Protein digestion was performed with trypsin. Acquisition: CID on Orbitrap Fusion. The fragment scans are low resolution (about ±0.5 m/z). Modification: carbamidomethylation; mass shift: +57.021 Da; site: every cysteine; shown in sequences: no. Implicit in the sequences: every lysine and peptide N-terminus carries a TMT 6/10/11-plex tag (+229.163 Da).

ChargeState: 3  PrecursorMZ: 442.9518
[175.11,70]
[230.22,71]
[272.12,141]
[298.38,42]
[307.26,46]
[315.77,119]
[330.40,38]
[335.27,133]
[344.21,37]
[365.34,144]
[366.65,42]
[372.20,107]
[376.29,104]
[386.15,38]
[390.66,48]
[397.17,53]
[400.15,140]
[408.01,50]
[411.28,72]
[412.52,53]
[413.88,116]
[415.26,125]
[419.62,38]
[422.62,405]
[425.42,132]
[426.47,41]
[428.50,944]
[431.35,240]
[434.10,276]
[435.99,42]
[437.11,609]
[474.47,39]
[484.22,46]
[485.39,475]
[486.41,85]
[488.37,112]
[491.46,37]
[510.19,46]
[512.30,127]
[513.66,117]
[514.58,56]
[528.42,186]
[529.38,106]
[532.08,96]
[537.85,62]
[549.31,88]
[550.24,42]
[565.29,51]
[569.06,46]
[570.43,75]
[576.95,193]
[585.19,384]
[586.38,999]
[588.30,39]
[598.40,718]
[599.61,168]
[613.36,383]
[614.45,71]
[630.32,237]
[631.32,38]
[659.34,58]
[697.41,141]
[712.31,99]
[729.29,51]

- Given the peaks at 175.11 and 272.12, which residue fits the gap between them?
  The two peaks differ by 97.01; this matches proline (P), residue mass 97.05.

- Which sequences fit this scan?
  {"AALLVTTRPR": "high, 99%"}

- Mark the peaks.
  598.40 -> b4; 437.11 -> parent-H2O^3; 485.39 -> b3; 630.32 -> y5; 576.95 -> b9^2; 528.42 -> b8^2; 365.34 -> y6^2; 272.12 -> y2; 697.41 -> b5; 512.30 -> y4-NH3; 315.77 -> y5^2; 513.66 -> y9^2; 372.20 -> b2; 486.41 -> b3 13C; 175.11 -> y1; 631.32 -> y5 13C; 344.21 -> a2

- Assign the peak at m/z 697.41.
  It is b5 at m/z 697.41: the first 5 residues (AALLV), charge 1+.

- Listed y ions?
  y1, y2, y5, y6 and y9.

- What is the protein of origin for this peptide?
  NACHT, LRR and PYD domains-containing protein 2 (NLRP2, Q9NX02), residues 330 to 339; the same sequence is also encoded elsewhere (other genes: 1).

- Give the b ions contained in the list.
  b2, b3, b4, b5, b8 and b9.